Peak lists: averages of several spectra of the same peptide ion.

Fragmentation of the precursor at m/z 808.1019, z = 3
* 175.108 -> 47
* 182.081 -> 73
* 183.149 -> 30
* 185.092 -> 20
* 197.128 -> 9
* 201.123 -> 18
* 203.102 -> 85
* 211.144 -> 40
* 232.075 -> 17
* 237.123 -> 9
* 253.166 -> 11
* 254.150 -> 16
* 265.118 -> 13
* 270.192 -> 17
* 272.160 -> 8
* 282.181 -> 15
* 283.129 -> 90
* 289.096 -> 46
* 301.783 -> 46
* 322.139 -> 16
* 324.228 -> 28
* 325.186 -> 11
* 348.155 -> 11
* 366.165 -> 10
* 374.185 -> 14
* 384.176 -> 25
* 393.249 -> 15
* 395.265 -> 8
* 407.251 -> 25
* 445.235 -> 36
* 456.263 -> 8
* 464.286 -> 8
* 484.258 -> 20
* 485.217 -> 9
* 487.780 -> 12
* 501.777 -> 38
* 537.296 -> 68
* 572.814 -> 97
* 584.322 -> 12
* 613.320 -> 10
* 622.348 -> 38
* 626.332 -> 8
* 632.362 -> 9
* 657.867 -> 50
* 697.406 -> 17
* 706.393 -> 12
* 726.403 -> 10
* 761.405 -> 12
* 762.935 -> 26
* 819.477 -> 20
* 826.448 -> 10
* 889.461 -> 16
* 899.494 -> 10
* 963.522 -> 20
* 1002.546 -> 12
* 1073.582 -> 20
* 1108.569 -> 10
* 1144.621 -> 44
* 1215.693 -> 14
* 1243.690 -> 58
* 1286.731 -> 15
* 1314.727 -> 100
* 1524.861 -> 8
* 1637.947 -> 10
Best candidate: IRHPQEQLAAVAPLLC[Carbamidomethyl]AGITTY
Est. probability: 99%
Theoretical neutral mass: 2421.2839 Da
Intensity explained: 84%
Bonds covered: 18 of 21
Source protein: Aldehyde reductase YahK (yahK, P75691)
Protein positions: 143-164
Stretches of unproven order: I1-R2, P4-Q5, A17-G18
Peak assignments: 175.108 = int(TT-CO), 182.081 = y1, 183.149 = int(PL-CO), 185.092 = int(TT-H2O), 203.102 = int(TT), 211.144 = int(PL), 232.075 = int(C[Carbamidomethyl]A), 253.166 = b2-NH3, 254.150 = int(GIT-H2O), 265.118 = y2-H2O, 270.192 = b2, 272.160 = int(GIT), 282.181 = int(APL), 283.129 = y2, 289.096 = int(C[Carbamidomethyl]AG), 324.228 = int(PLL), 366.165 = y3-H2O, 384.176 = y3, 395.265 = int(APLL), 407.251 = b3, 445.235 = b7++, 484.258 = int(PLLC[Carbamidomethyl]), 501.777 = b8++, 537.296 = b9++, 572.814 = b10++, 622.348 = b11++, 632.362 = b5, 657.867 = b12++, 706.393 = b13++, 761.405 = b6, 762.935 = b14++, 819.477 = b15++, 889.461 = b7, 899.494 = b16++, 963.522 = b18++, 1002.546 = b8, 1073.582 = b9, 1108.569 = y10, 1144.621 = b10, 1215.693 = a11, 1243.690 = b11, 1286.731 = a12, 1314.727 = b12, 1524.861 = b14, 1637.947 = b15

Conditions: The sample under study is from Escherichia coli. For these spectra the fragmentation method was HCD.